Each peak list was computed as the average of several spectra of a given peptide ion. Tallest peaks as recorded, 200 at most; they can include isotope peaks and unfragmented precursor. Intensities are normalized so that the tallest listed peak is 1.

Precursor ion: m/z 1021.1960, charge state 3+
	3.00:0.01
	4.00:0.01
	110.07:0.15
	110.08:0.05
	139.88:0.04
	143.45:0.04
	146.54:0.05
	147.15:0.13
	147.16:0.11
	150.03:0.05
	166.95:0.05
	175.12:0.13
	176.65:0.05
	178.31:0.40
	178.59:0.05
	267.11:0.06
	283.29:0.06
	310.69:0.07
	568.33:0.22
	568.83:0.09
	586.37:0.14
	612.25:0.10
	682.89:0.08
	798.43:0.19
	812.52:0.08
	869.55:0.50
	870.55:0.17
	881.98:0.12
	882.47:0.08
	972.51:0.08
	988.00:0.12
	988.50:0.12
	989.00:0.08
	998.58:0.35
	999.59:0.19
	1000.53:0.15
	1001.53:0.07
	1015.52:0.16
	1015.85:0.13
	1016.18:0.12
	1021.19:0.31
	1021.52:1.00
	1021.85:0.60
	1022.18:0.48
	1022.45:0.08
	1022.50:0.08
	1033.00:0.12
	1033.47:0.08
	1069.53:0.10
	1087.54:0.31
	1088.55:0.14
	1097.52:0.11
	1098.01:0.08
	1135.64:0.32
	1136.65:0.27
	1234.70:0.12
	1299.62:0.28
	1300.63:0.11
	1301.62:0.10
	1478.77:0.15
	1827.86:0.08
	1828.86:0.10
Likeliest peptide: VRDQLSVMASPN(deam)GNLDEVHEGLLLQAVR (prob. 90%)
Calculated mass: 3060.5662 Da | Bonds covered: 12 of 27 | Taxon: Escherichia coli | Residues whose order the peaks leave open: V1-V7, M8-A9, P11-N12, G13-L15, D16-E17, L24-V27
Fragment ions: prec^3 isotope = 1021.52; prec^3 2nd isotope = 1021.85; y8 = 869.55; prec^3 3rd isotope = 1022.18; y9 = 998.58; y10 = 1135.64; b10 = 1087.54; prec^3 = 1021.19; b12 = 1299.62; y10 isotope = 1136.65; y10^2 = 568.33; b7 = 798.43; y9 isotope = 999.59; y8 isotope = 870.55; prec-NH3^3 = 1015.52; b9 = 1000.53; y13 = 1478.77; imm. H = 110.07; y5 = 586.37; b10 isotope = 1088.55; y1 = 175.12; prec-NH3^3 isotope = 1015.85; y18^2 = 988.00; y18^2 isotope = 988.50; y16^2 = 881.98; prec-NH3^3 2nd isotope = 1016.18; y11 = 1234.70; b12 isotope = 1300.63; b17 isotope = 1828.86; b10-H2O = 1069.53; internal PN(deam)GNLD = 612.25; b12 2nd isotope = 1301.62; y10^2 isotope = 568.83; y16^2 isotope = 882.47; y7 = 812.52; y18^2 2nd isotope = 989.00; b17 = 1827.86; a9 = 972.51; b9 isotope = 1001.53; internal HE = 267.11

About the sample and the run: Species: Escherichia coli. Tandem mass spectra were obtained by HCD.